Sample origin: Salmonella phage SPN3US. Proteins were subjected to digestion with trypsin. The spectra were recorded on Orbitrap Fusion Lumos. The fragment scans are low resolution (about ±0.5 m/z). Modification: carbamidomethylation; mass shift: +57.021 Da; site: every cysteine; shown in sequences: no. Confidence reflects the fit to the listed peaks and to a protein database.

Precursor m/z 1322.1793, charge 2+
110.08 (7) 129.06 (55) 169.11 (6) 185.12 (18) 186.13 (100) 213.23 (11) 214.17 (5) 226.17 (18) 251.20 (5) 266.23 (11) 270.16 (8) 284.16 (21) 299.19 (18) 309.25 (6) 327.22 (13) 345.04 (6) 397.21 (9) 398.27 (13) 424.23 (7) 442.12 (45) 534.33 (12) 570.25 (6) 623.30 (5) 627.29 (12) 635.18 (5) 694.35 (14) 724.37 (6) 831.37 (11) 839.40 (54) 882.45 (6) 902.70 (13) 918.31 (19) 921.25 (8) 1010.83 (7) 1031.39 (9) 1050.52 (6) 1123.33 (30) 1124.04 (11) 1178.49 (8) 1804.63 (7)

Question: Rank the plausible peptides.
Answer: VLGKPQTDPTLEWFLSHCHIHK (99%)

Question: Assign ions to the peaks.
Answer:
110.08 → immonium H
129.06 → y1-H2O
185.12 → a2
213.23 → b2
266.23 → y2-H2O
270.16 → b3
284.16 → y2
397.21 → y3
398.27 → b4
534.33 → y4
623.30 → b6
694.35 → y5
724.37 → b7
831.37 → y6
839.40 → b8
902.70 → y14^2
918.31 → y7
1010.83 → y16^2
1031.39 → y8
1123.33 → y18^2
1178.49 → y9

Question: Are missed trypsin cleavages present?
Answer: No missed cleavages.

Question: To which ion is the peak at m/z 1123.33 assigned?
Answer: At m/z 1123.33: y18^2, corresponding to the last 18 residues (PQTDPTLEWFLSHCHIHK), charge 2+.

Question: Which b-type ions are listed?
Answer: b2, b3, b4, b6, b7 and b8.